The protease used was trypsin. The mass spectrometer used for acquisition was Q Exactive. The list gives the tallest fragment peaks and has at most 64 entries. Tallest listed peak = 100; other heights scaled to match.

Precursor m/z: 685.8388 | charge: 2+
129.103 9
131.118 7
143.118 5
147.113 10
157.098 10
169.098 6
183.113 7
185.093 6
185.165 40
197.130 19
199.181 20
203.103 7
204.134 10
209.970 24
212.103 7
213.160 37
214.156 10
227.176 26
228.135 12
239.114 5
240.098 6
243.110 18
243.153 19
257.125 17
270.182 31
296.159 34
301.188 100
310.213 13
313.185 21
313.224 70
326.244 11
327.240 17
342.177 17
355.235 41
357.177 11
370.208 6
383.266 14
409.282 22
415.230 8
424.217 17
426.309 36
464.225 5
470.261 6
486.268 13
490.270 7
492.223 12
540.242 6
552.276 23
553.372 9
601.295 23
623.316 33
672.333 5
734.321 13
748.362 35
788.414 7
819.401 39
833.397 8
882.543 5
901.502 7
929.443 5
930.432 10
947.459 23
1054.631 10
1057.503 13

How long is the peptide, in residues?
The peptide has 13 residues.

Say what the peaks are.
y1 147.113, y2 204.134, y3 301.188, y4 415.230, y5 486.268, y6 601.295, y7 748.362, y8 819.401, y9 947.459, b3 296.159, b4 424.217, b5 552.276, b6 623.316, y1-H2O 129.103, y9-H2O 929.443, y9-NH3 930.432, y10-H2O 1057.503, int ALQ 313.185, int LQQ 370.208

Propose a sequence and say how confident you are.
[Gln->pyro-Glu]-QALQQAFDANPGK, probability 0.99

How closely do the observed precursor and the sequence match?
The m/z should be 685.8386 in theory, so the error is +0.3 ppm.